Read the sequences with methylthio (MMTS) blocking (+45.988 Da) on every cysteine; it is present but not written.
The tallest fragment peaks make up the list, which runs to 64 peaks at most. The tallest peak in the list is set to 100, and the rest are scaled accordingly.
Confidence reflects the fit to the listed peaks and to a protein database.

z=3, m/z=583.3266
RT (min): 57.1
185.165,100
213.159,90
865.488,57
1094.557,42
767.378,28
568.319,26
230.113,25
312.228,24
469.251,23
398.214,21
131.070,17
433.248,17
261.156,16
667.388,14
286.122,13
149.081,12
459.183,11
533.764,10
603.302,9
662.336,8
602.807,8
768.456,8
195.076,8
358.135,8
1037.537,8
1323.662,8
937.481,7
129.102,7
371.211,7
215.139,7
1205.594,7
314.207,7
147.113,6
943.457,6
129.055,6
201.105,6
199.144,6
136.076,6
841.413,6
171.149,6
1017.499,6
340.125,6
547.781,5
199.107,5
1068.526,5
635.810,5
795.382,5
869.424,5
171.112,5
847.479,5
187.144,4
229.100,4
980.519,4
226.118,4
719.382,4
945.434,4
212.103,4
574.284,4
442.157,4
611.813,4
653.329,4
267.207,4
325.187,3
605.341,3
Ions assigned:
147.113: y1
261.156: y3
398.214: y4
469.251: y5
568.319: y6
667.388: y7
865.488: y9
433.248: y9++
980.519: y10
1037.537: y11
1094.557: y12
547.781: y12++
611.813: y13++
1323.662: y14
662.336: y14++
213.159: b2
312.228: b3
768.456: b8
129.102: y1-H2O
847.479: y9-H2O
1205.594: y13-NH3
602.807: y13-H2O++
603.302: y13-NH3++
653.329: y14-H2O++
185.165: a2
171.112: int. VA
171.149: int. VV-CO
187.144: int. IT-CO
199.107: int. PT
199.144: int. VV
212.103: int. TQ-H2O
215.139: int. IT
230.113: int. TQ
314.207: int. VIT
358.135: int. QGGD
605.341: int. PTVVAH
Likeliest peptide: IVVITQGGDPTVVAHGGK, 0.99
Modified residues: none
Molecular formula: C77H130N22O24
Theoretical neutral mass: 1746.9628 Da
Mass error: -2.8 ppm
Explained intensity: 75%
Backbone bonds with an ion: 14 of 17
Precursor neutral mass: 1746.958 Da
Order not fixed by the main ion series: I1-V2, P10-T11

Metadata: Sample origin: Marchantia polymorpha. The peptides result from digestion with trypsin. Recorded with HCD fragmentation (instrument: Orbitrap Exploris 480).